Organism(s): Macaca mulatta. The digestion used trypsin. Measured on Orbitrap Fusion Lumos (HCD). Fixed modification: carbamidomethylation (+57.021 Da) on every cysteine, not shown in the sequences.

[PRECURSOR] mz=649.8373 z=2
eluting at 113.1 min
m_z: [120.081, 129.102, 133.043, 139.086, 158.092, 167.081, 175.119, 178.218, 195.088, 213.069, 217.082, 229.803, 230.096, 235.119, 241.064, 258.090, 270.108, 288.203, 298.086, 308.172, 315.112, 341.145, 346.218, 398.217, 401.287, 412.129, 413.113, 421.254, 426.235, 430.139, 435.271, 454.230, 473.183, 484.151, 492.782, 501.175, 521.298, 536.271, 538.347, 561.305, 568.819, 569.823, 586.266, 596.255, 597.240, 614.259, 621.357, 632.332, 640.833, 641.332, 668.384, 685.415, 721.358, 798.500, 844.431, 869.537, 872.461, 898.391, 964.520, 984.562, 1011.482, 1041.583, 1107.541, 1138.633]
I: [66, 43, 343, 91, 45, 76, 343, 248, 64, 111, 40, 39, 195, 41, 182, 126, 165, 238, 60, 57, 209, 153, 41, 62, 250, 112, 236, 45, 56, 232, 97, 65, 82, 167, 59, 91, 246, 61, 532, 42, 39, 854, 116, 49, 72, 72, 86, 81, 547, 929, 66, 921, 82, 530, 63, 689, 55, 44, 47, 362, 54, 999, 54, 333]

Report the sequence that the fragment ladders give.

A neutral mass of 1297.660 Da follows from the precursor at m/z 649.8373 with charge 2+.

Reading from the C-terminal end, the y series starts at water plus a proton (19.018):
y1 175.119: +156.101 = R
y2 288.203: +113.084 = L/I
y3 401.287: +113.084 = L/I
y4 538.347: +137.060 = H
y5 685.415: +147.068 = F
y6 798.500: +113.085 = L/I
y7 869.537: +71.037 = A
y8 984.562: +115.025 = D
y9 1041.583: +57.021 = G
y10 1138.633: +97.050 = P
Remainder from the last y ion to MH+: 160.03 = C(+57.02)

b-ion series, N-terminus onward, starting at 1.007 (a proton):
b2 258.090: +257.083 = possibly C(+57.02) + P, or E + Q (order not shown)
b3 315.112: +57.022 = G
b4 430.139: +115.027 = D
b5 501.175: +71.036 = A
b6 614.259: +113.084 = L/I
b8 898.391: +284.132 = possibly F + H (order not shown)
Between the last b ion and the whole peptide (MH+ - H2O): 382.27 = a gap (residues unknown)

So the match is CPGDALFHLLR, and its mass works out to 1297.660 Da. The steps do not tell L from I, so the letters chosen there are not shown by the ladders.

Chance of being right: 99%
Fragment annotation:
120.081 F immonium
133.043 a1
158.092 y1-NH3
175.119 y1
230.096 a2
258.090 b2
270.108 int PGD
288.203 y2
315.112 b3
341.145 int PGDA
398.217 int LFH
401.287 y3
412.129 b4-H2O
430.139 b4
435.271 y7++
454.230 int PGDAL
473.183 a5
492.782 y8++
501.175 b5
521.298 y9++
538.347 y4
561.305 y10-NH3++
569.823 y10++
586.266 a6
596.255 b6-H2O
614.259 b6
640.833 p-H2O++
668.384 y5-NH3
685.415 y5
798.500 y6
869.537 y7
898.391 b8
984.562 y8
1041.583 y9
1138.633 y10